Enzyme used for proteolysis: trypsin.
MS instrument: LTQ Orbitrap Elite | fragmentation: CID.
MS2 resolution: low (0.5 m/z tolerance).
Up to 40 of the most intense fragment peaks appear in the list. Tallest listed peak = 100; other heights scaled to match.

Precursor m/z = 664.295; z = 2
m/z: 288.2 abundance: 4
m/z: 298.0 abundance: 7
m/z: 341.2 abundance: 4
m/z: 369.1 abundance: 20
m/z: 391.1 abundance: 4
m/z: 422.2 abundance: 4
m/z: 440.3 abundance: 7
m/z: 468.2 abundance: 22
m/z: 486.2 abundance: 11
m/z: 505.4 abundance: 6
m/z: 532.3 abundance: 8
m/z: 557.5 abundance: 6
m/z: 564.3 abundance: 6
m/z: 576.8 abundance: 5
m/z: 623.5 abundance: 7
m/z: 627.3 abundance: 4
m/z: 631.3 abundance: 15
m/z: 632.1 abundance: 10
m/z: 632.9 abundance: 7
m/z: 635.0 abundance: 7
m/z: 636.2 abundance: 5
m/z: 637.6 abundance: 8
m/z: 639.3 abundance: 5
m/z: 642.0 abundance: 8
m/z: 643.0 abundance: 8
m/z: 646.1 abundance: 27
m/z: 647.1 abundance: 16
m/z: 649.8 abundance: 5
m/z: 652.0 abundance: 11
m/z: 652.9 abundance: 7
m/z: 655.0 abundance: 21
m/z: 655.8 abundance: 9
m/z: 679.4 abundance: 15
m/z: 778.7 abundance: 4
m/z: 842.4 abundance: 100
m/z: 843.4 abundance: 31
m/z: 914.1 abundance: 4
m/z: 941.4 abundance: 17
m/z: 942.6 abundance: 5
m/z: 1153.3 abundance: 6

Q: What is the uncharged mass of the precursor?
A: Take the m/z, subtract 1.00728, multiply what remains by 2, and you get 1326.575 Da.

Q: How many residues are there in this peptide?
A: A total of 11 residues.

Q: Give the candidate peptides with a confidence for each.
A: EADAVYM[Oxidation]DELR [0.99]

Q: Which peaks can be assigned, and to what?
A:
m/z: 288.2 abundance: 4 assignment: y2
m/z: 298.0 abundance: 7 assignment: b3-H2O
m/z: 341.2 abundance: 4 assignment: ?
m/z: 369.1 abundance: 20 assignment: b4-H2O
m/z: 391.1 abundance: 4 assignment: ?
m/z: 422.2 abundance: 4 assignment: ?
m/z: 440.3 abundance: 7 assignment: ?
m/z: 468.2 abundance: 22 assignment: b5-H2O
m/z: 486.2 abundance: 11 assignment: b5
m/z: 505.4 abundance: 6 assignment: ?
m/z: 532.3 abundance: 8 assignment: y4
m/z: 557.5 abundance: 6 assignment: ?
m/z: 564.3 abundance: 6 assignment: y9++
m/z: 576.8 abundance: 5 assignment: ?
m/z: 623.5 abundance: 7 assignment: ?
m/z: 627.3 abundance: 4 assignment: ?
m/z: 631.3 abundance: 15 assignment: b6-H2O
m/z: 632.1 abundance: 10 assignment: ?
m/z: 632.9 abundance: 7 assignment: ?
m/z: 635.0 abundance: 7 assignment: ?
m/z: 636.2 abundance: 5 assignment: ?
m/z: 637.6 abundance: 8 assignment: ?
m/z: 639.3 abundance: 5 assignment: ?
m/z: 642.0 abundance: 8 assignment: ?
m/z: 643.0 abundance: 8 assignment: ?
m/z: 646.1 abundance: 27 assignment: ?
m/z: 647.1 abundance: 16 assignment: ?
m/z: 649.8 abundance: 5 assignment: ?
m/z: 652.0 abundance: 11 assignment: ?
m/z: 652.9 abundance: 7 assignment: ?
m/z: 655.0 abundance: 21 assignment: ?
m/z: 655.8 abundance: 9 assignment: ?
m/z: 679.4 abundance: 15 assignment: y5
m/z: 778.7 abundance: 4 assignment: ?
m/z: 842.4 abundance: 100 assignment: y6
m/z: 843.4 abundance: 31 assignment: y6 iso1
m/z: 914.1 abundance: 4 assignment: ?
m/z: 941.4 abundance: 17 assignment: y7
m/z: 942.6 abundance: 5 assignment: y7 iso1
m/z: 1153.3 abundance: 6 assignment: b10

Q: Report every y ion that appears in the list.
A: y2, y4, y5, y6, y7 and y9.

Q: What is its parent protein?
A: GMP synthase [glutamine-hydrolyzing] (guaA, Q18CT8), residues 412 to 422.